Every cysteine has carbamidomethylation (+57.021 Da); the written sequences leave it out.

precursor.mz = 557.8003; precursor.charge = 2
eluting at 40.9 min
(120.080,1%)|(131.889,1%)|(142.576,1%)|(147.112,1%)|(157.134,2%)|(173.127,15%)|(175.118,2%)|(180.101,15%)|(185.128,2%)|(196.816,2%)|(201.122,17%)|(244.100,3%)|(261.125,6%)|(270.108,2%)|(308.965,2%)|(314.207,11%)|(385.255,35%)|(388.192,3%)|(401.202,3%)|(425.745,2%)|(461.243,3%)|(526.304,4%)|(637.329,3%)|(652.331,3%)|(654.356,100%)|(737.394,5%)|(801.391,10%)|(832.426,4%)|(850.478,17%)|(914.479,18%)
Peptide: TVLM[Oxidation]PGDPLR
Certainty: confident
Modified residues: oxidation on M4
Theoretical neutral mass: 1113.5852 Da
Precursor error: +0.7 ppm
Matched intensity: 84%
Bond coverage: 5 of 9
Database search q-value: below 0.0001
Precursor neutral mass: 1113.586 Da
Residues the ladder does not order: T1-V2, P5-D7, P8-L9
Assigned peaks:
(120.080,1%) unknown|(131.889,1%) unknown|(142.576,1%) unknown|(147.112,1%) unknown|(157.134,2%) unknown|(173.127,15%) a_2+|(175.118,2%) y_1+|(180.101,15%) unknown|(185.128,2%) unknown|(196.816,2%) unknown|(201.122,17%) b_2+|(244.100,3%) unknown|(261.125,6%) internal-LM[Oxidation]|(270.108,2%) internal-PGD|(308.965,2%) unknown|(314.207,11%) b_3+|(385.255,35%) y_3+|(388.192,3%) unknown|(401.202,3%) y_7++|(425.745,2%) unknown|(461.243,3%) b_4+|(526.304,4%) unknown|(637.329,3%) y_6-NH3+|(652.331,3%) unknown|(654.356,100%) y_6+|(737.394,5%) y_7-CH4SO+|(801.391,10%) y_7+|(832.426,4%) unknown|(850.478,17%) y_8-CH4SO+|(914.479,18%) y_8+

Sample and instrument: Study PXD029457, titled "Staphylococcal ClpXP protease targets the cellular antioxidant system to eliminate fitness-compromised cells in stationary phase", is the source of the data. Source species: Staphylococcus aureus. Protein cleavage by trypsin. Spectra were acquired on Orbitrap Fusion Lumos.